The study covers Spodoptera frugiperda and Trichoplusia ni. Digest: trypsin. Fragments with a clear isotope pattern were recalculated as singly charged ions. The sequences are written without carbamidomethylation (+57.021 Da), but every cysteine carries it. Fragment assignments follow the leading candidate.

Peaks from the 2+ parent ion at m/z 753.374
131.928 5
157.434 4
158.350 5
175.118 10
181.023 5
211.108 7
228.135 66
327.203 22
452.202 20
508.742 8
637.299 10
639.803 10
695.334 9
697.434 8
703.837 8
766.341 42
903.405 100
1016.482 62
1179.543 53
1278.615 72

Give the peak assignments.
y(1) 175.12; y(5) 637.30; y(6) 766.34; y(7) 903.41; y(7)(2+) 452.20; y(8) 1016.48; y(8)(2+) 508.74; y(9) 1179.54; y(10) 1278.62; y(10)(2+) 639.80; y(11)(2+) 703.84; b(2) 228.14; b(3) 327.20; y(11)-NH3(2+) 695.33; b(2)-NH3 211.11

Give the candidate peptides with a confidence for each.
{"VQVYLHETTMER": "99%"}

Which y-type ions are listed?
y1, y5, y6, y7, y8, y9, y10 and y11.